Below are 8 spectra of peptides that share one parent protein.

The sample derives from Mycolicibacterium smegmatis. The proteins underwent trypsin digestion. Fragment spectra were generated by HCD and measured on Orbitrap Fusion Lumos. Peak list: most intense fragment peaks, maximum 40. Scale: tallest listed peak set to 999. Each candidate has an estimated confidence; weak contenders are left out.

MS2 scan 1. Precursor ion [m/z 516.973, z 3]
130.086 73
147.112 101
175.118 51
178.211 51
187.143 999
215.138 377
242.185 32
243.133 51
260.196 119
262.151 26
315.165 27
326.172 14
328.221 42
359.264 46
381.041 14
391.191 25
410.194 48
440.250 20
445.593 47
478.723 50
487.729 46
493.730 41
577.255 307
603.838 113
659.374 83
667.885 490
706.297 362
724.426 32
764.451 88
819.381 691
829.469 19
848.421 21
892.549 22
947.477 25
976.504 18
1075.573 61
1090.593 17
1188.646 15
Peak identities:
- y1+, 147.112
- y2+, 260.196
- y3+, 359.264
- y6+, 764.451
- y7+, 892.549
- y10++, 603.838
- y11++, 667.885
- y11+++, 445.593
- y12++, 724.426
- b2+, 215.138
- y1-NH3+, 130.086
- y2-H2O+, 242.185
- y11-NH3++, 659.374
- a2+, 187.143
- internal KGE, 315.165
Putative peptide: TIKGEQKEYLVLK, 99%
Apparently also in the isolation window: TLLEGEESR (2+, m/z 517.26): y1+ 175.118, y2+ 262.151, b3+ 328.221, y3+ 391.191, y5+ 577.255, y6+ 706.297, y7+ 819.381

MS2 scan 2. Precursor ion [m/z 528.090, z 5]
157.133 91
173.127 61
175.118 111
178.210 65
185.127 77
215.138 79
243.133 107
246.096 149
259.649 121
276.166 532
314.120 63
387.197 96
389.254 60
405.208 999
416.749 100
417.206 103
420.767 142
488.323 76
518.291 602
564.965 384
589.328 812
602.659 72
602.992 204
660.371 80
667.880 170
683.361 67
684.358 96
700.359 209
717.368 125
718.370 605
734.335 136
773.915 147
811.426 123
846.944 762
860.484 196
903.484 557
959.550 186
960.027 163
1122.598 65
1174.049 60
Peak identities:
- y1+, 175.118
- y2+, 276.166
- y3+, 405.208
- y4+, 518.291
- y4++, 259.649
- y5+, 589.328
- y6+, 718.370
- b3+, 389.254
- b4+, 488.323
- b6+, 660.371
- b8+, 860.484
- b9+, 959.550
- b15++, 811.426
- b16++, 846.944
- b16+++, 564.965
- b17++, 903.484
- b17+++, 602.659
- b18++, 960.027
- b19+++, 683.361
- y3-H2O+, 387.197
- y6-H2O+, 700.359
- internal AL-CO, 157.133
- internal AL, 185.127
- internal IE-CO, 215.138
- internal IE, 243.133
Putative peptide: IFKVGDTVVYPHHGAALIEAIETR, 99%

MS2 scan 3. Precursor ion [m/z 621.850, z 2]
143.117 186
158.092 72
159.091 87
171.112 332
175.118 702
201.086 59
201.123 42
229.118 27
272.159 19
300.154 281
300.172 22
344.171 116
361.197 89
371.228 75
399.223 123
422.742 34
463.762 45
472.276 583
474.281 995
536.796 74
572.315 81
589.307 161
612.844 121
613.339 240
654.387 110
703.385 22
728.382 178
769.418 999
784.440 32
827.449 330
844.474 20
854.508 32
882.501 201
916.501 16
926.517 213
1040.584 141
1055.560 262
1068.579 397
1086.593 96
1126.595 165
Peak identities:
- y1+, 175.118
- y2+, 361.197
- y3+, 474.281
- y4+, 589.307
- y6+, 844.474
- y6++, 422.742
- y7++, 472.276
- y8++, 536.796
- y9++, 572.315
- b2+, 171.112
- b3+, 300.154
- b4+, 399.223
- b6+, 654.387
- b7+, 769.418
- b8+, 882.501
- b9+, 1068.579
- y1-NH3+, 158.092
- y2-NH3+, 344.171
- y5-NH3+, 728.382
- y6-NH3+, 827.449
- y7-NH3+, 926.517
- y7-NH3++, 463.762
- y8-NH3+, 1055.560
- y9-NH3+, 1126.595
- a2+, 143.117
- a3+, 272.159
- a4+, 371.228
- a8+, 854.508
- a9+, 1040.584
- precursor-H2O++, 612.844
- precursor-NH3++, 613.339
- internal AE, 201.086
- internal EV-CO, 201.123
- internal EV, 229.118
- imm(W), 159.091
Putative peptide: VAEVVRDLWR, 99%

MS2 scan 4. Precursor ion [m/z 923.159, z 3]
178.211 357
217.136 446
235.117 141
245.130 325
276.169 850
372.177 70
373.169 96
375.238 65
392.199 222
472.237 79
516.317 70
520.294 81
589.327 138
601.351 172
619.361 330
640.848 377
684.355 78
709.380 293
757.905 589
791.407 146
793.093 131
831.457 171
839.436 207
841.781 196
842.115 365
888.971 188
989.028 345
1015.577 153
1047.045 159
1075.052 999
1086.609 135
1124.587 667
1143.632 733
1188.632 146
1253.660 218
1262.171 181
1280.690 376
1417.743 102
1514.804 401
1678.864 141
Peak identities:
- y2+, 276.169
- y5+, 589.327
- y7+, 831.457
- y9+, 1015.577
- y10+, 1086.609
- y11+, 1143.632
- y12+, 1280.690
- y12++, 640.848
- y13+, 1417.743
- y13++, 709.380
- y14+, 1514.804
- y14++, 757.905
- y15++, 839.436
- y16++, 888.971
- y18++, 989.028
- y20++, 1075.052
- y21++, 1124.587
- y22++, 1188.632
- y23++, 1262.171
- y23+++, 841.781
- b2+, 245.130
- b3+, 392.199
- b4+, 520.294
- b5+, 619.361
- b7+, 791.407
- b11+, 1253.660
- b5-H2O+, 601.351
- a2+, 217.136
- internal PH, 235.117
- internal PHH, 372.177
- internal VGDT, 373.169
- internal FKV, 375.238
- y23+++ M+1, 842.115
Putative peptide: MIFKVGDTVVYPHHGAALIEAIETR, 99%

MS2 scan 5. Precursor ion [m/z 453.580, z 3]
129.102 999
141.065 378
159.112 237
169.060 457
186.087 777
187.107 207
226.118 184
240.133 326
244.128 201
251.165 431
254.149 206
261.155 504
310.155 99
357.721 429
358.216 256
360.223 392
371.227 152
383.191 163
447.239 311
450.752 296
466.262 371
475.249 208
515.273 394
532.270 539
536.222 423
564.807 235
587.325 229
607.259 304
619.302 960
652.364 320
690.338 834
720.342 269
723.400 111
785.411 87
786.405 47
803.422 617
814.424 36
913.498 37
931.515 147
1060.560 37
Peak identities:
- y2+, 261.155
- y3+, 360.223
- y4+, 475.249
- y5+, 532.270
- y6+, 619.302
- y6++, 310.155
- y7+, 690.338
- y8+, 803.422
- y9+, 931.515
- y9++, 466.262
- y10+, 1060.560
- y11++, 587.325
- b2+, 186.087
- y1-H2O+, 129.102
- y2-NH3+, 244.128
- y8-H2O+, 785.411
- b2-NH3+, 169.060
- b6-NH3+, 652.364
- b7-NH3+, 723.400
- internal LEK, 371.227
Putative peptide: ANLEKLASGDVNK, 99%

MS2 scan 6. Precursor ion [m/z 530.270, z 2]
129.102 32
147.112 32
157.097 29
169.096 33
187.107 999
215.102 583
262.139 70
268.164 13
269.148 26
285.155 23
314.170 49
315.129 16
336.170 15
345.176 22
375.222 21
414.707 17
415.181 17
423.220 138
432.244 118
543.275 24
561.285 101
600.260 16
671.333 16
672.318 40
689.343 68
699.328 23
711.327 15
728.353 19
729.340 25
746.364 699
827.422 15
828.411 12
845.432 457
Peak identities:
- y1+, 147.112
- y2+, 262.139
- y3+, 375.222
- y4+, 432.244
- y5+, 561.285
- y6+, 689.343
- y6++, 345.176
- y7+, 746.364
- y8+, 845.432
- y8++, 423.220
- b2+, 215.102
- b3+, 314.170
- y1-H2O+, 129.102
- y5-H2O+, 543.275
- y6-H2O+, 671.333
- y6-NH3+, 672.318
- y6-H2O++, 336.170
- y7-H2O+, 728.353
- y7-NH3+, 729.340
- y8-H2O+, 827.422
- y8-NH3+, 828.411
- y8-NH3++, 414.707
- a2+, 187.107
- internal VG, 157.097
- internal VGQ, 285.155
- internal GQE, 315.129
- internal EGLD, 415.181
Putative peptide: DVVGQEGLDK, 99%

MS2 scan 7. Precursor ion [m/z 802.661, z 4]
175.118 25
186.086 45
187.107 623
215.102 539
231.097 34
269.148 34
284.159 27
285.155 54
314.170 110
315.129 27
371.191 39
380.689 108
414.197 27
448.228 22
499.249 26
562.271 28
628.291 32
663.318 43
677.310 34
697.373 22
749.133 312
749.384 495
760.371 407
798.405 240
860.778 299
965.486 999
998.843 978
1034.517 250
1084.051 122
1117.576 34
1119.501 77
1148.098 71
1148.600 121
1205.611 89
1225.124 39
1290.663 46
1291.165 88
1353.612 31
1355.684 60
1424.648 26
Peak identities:
- y1+, 175.118
- y3+, 448.228
- y4+, 562.271
- y5+, 663.318
- y6+, 760.371
- y6++, 380.689
- y9+, 1119.501
- y11+, 1353.612
- y11++, 677.310
- y12+, 1424.648
- y17++, 1034.517
- y18++, 1084.051
- y19++, 1148.098
- y20++, 1205.611
- y22++, 1290.663
- y22+++, 860.778
- y25+++, 965.486
- y26++++, 749.133
- b2+, 215.102
- b3+, 314.170
- b4+, 371.191
- b5+, 499.249
- b6+, 628.291
- b14-NH3++, 749.384
- a2+, 187.107
- internal GQ, 186.086
- internal TE, 231.097
- internal VGQ, 285.155
- internal GQE, 315.129
- internal VGQE, 414.197
- y19++ M+1, 1148.600
- y22++ M+1, 1291.165
Putative peptide: DVVGQEGLDKVFQVLRAPHTEEPTNWSR, 99%

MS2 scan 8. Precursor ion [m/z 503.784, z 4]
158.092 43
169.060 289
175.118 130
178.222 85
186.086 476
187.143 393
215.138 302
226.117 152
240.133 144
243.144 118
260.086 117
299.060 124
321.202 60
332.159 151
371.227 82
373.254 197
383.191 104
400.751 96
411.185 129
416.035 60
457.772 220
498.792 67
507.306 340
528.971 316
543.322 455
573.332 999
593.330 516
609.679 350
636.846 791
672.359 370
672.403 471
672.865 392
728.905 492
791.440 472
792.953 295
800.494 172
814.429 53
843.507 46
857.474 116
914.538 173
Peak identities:
- y1+, 175.118
- y3+, 373.254
- y5+, 573.332
- y6+, 672.403
- y7+, 800.494
- y7++, 400.751
- y8+, 914.538
- y8++, 457.772
- y9++, 507.306
- y11++, 593.330
- y12++, 636.846
- y13++, 672.359
- y14++, 728.905
- y15++, 792.953
- y15+++, 528.971
- y16++, 857.474
- y17+++, 609.679
- b2+, 186.086
- y9-NH3++, 498.792
- b2-NH3+, 169.060
- b4-NH3+, 411.185
- a2+, 158.092
- internal NK, 243.144
- internal SGD, 260.086
- internal LEK, 371.227
- y13++ M+1, 672.865
Putative peptide: ANLEKLASGDVNKVAEVVR, 99%

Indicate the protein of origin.
RNA polymerase-binding transcription factor CarD (carD, A0R561).

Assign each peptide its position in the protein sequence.
MIFKVGDTVVYPHHGAALIEAIETR (1-25), IFKVGDTVVYPHHGAALIEAIETR (2-25), TIKGEQKEYLVLK (26-38), DVVGQEGLDK (60-69), DVVGQEGLDKVFQVLRAPHTEEPTNWSR (60-87), ANLEKLASGDVNK (91-103), ANLEKLASGDVNKVAEVVR (91-109), VAEVVRDLWR (104-113).

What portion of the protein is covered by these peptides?
55% coverage, from 89 of 162 residues.